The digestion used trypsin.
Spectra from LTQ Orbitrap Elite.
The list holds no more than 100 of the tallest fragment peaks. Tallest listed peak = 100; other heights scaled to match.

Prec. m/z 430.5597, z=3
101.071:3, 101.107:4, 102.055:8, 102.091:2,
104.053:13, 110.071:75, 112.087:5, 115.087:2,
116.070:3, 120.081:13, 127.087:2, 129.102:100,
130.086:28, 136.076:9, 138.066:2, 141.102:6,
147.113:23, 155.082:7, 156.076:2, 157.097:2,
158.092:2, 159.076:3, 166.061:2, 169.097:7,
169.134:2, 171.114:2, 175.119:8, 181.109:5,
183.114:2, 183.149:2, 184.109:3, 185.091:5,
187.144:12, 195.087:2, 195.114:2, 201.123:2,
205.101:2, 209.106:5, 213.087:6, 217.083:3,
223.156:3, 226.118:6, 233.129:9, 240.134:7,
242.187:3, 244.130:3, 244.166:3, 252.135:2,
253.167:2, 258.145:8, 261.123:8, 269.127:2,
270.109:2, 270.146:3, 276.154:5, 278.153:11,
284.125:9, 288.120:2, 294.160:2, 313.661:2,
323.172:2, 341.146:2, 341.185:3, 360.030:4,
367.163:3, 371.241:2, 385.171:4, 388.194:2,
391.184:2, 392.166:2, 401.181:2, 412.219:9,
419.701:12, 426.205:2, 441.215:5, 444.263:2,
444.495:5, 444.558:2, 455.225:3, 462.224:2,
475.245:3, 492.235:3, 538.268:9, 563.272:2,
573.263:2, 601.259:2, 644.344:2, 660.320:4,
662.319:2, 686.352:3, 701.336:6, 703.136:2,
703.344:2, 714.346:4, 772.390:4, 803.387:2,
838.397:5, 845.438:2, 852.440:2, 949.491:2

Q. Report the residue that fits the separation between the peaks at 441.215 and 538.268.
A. Gap: 97.053 | Match: proline (P) | Residue mass: 97.053

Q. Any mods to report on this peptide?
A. No, nothing to report.

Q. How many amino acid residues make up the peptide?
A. Peptide length = 11 residues.

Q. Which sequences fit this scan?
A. PDKPGEKPYMK
Conf.: 99%
Competing matches: none

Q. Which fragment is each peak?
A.
147.113 → y1
278.153 → y2
441.215 → y3
538.268 → y4
852.440 → y7
949.491 → y8
475.245 → y8++
213.087 → b2
341.185 → b3
129.102 → y1-H2O
130.086 → y1-NH3
261.123 → y2-NH3
323.172 → b3-H2O
563.272 → b10-H2O++
185.091 → a2
284.125 → PGE internal
392.166 → PYM internal
412.219 → KPGE internal
101.107 → Imm-K
102.055 → Imm-E
104.053 → Imm-M
136.076 → Imm-Y